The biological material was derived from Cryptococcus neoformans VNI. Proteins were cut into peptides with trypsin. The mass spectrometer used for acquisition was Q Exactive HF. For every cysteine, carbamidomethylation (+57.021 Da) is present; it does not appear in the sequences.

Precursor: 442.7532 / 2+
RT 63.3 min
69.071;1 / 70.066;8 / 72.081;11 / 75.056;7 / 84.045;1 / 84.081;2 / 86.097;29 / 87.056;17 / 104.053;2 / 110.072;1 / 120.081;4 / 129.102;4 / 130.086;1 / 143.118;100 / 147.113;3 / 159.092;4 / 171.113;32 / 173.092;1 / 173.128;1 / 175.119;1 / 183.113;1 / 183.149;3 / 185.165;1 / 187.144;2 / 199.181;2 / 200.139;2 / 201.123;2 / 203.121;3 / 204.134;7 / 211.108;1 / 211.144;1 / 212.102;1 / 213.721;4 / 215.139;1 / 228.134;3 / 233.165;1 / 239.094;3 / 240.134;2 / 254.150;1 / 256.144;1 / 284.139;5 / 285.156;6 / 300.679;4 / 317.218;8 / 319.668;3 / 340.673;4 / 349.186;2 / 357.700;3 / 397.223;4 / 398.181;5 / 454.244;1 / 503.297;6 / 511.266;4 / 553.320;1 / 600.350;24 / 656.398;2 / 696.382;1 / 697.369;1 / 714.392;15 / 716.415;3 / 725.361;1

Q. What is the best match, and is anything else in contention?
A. GINPWIGK (very strong)

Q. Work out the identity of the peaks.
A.
y1 147.113
y2 204.134
y3 317.218
y4 503.297
y5 600.350
y5 2+ 300.679
y6 714.392
y6 2+ 357.700
b2 171.113
b3 285.156
y1-H2O 129.102
y1-NH3 130.086
y6-NH3 697.369
y6-NH3 2+ 349.186
a2 143.118
internal-IN-CO 200.139
internal-NP 212.102
internal-IN 228.134
internal-PW-CO 256.144
internal-PW 284.139
internal-PWI 397.223
internal-NPW 398.181
internal-PWIG 454.244
internal-INPW 511.266
immonium P 70.066
immonium K-NH3 84.081
immonium L/I 86.097
immonium N 87.056
immonium W 159.092

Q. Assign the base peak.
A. The ion observed at m/z 143.118 is a2. It represents the first 2 residues (GI), charge 1+, minus CO.

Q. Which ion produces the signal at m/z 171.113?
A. It is b2 at m/z 171.113: the first 2 residues (GI), charge 1+.

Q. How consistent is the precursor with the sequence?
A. Compared with the calculated m/z (442.7531), the error amounts to +0.3 ppm.